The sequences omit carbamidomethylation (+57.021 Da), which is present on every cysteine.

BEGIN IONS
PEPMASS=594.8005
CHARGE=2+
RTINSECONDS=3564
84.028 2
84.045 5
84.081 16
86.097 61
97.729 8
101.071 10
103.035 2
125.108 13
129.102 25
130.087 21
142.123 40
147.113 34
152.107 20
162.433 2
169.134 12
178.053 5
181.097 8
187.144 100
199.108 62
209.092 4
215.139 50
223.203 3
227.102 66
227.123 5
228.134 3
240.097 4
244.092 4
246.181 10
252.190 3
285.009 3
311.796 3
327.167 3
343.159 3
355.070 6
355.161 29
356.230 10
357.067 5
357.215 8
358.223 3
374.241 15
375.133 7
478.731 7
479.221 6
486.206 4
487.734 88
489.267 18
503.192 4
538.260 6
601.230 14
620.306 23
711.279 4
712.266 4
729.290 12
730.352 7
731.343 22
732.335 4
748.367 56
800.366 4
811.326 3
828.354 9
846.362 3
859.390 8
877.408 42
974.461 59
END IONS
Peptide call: LTPEQMDQVK
Assignment confidence: 0.99
Lower-ranked matches: none in contention
Modified residues: none
Formula: C50H85N13O18S
Precursor mass error: +0.7 ppm
Explained intensity: 84%
Stretches of unproven order: none
What each peak is: {"187.144": "a2", "487.734": "y8^2", "227.102": "internal PE", "199.108": "internal TP", "86.097": "immonium L/I", "974.461": "y8", "748.367": "y6", "215.139": "b2", "877.408": "y7", "147.113": "y1", "355.161": "internal PEQ", "129.102": "y1-H2O", "620.306": "y5", "731.343": "y6-NH3", "130.087": "y1-NH3", "489.267": "y4", "84.081": "immonium K-NH3", "374.241": "y3", "601.230": "internal PEQMD", "729.290": "internal PEQMDQ", "246.181": "y2", "356.230": "y3-H2O", "101.071": "immonium Q", "357.215": "y3-NH3", "859.390": "y7-H2O", "181.097": "internal TP-H2O", "730.352": "y6-H2O", "375.133": "internal QMD", "478.731": "y8-H2O^2", "538.260": "y9^2", "479.221": "y8-NH3^2", "84.045": "immonium E-H2O", "209.092": "internal PE-H2O", "244.092": "internal DQ", "503.192": "internal QMDQ", "343.159": "internal DQV", "228.134": "internal QV"}

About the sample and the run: Organism: Chlamydomonas reinhardtii. The study characterises the mitochondrial ribosome of the green alga Chlamydomonas reinhardtii by biochemistry, cryo-EM, cryo-ET and amiRNA knockdowns. Mitoribosomes were isolated from purified mitochondria by sucrose density gradients, and gradient fractions were analysed by nanoLC-MS/MS to identify their protein composition. Only one run is deposited here. The enzyme used for digestion was trypsin. The experiment used Q Exactive as its mass spectrometer.